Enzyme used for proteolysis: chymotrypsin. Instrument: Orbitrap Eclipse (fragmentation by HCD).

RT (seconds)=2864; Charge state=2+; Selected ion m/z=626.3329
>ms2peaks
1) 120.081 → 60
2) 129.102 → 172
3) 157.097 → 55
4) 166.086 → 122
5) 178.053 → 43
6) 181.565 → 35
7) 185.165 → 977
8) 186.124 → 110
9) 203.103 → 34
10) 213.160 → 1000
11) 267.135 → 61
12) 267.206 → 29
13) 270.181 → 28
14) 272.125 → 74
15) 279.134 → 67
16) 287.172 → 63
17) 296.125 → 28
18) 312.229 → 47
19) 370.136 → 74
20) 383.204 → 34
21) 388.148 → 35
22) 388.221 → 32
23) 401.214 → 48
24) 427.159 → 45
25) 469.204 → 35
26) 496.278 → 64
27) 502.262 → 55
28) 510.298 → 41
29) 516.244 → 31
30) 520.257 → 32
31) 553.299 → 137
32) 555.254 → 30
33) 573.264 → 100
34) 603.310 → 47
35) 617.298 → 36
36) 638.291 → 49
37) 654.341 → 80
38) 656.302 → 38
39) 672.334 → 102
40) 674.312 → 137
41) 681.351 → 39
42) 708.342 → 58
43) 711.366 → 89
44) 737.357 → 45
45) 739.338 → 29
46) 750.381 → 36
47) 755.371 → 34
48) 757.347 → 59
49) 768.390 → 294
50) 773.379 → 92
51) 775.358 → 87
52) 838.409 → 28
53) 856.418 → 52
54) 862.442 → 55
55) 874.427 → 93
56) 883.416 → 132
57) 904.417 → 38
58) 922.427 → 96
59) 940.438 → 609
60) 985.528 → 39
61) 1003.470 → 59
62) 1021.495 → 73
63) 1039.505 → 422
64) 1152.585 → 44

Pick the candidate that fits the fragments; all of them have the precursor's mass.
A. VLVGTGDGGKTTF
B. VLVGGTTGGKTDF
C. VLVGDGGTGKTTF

C. Matches (b and y ions) = 12 for A, 8 for B and 15 for C.

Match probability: 99%
Assignments: imm(F) 120.081 | internal VG-28 129.102 | internal VG 157.097 | y1 166.086 | a2 185.165 | internal GK 186.124 | internal TT 203.103 | b2 213.160 | y2 267.135 | internal LVG 270.181 | internal VGD 272.125 | internal TGK 287.172 | b3 312.229 | internal TGKT 388.221 | y4 496.278 | y11^2 520.257 | y5 553.299 | y6 654.341 | b8-18 681.351 | y7 711.366 | y8-18 750.381 | y8 768.390 | y9 883.416 | y10-18 922.427 | y10 940.438 | b11 985.528 | y11-18 1021.495 | y11 1039.505 | y12 1152.585